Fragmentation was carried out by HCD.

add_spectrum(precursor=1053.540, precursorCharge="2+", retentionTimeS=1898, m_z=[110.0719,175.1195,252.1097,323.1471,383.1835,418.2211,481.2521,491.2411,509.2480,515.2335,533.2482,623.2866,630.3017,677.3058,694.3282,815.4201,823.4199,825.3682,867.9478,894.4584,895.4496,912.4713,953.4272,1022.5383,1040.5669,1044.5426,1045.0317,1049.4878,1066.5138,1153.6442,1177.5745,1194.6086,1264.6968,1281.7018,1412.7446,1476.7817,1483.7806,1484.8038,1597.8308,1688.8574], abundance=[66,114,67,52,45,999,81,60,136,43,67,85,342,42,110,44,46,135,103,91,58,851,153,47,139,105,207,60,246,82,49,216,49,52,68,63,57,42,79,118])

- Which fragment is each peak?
  y1+ at 175.1195 | y3+ at 418.2211 | y4+ at 533.2482 | y5+ at 630.3017 | y7+ at 815.4201 | y8+ at 912.4713 | y9+ at 1040.5669 | y10+ at 1153.6442 | y11+ at 1281.7018 | y12+ at 1412.7446 | y13+ at 1483.7806 | y14+ at 1597.8308 | y15++ at 867.9478 | b6+ at 509.2480 | b7+ at 623.2866 | b8+ at 694.3282 | b9+ at 825.3682 | b10+ at 953.4272 | b11+ at 1066.5138 | b12+ at 1194.6086 | b15+ at 1476.7817 | b17+ at 1688.8574 | y4-H2O+ at 515.2335 | y8-NH3+ at 895.4496 | b6-H2O+ at 491.2411 | b8-NH3+ at 677.3058 | b11-NH3+ at 1049.4878 | b12-NH3+ at 1177.5745 | a6+ at 481.2521 | precursor-H2O++ at 1044.5426 | precursor-NH3++ at 1045.0317 | internal HN at 252.1097 | internal HNA at 323.1471 | imm H at 110.0719

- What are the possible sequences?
  GGASVHNAMQLKPGKPN(+0.98)GWR (99%)

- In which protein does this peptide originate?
  ADP-ribosylhydrolase ARH1 (ADPRH, P54922), residues 100 to 119.

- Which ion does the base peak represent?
  m/z 418.2211 is due to y3+, that is, the last 3 residues (GWR), charge 1+.

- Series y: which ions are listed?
  y1, y3, y4, y5, y7, y8, y9, y10, y11, y12, y13, y14 and y15.

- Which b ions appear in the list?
  b6, b7, b8, b9, b10, b11, b12, b15 and b17.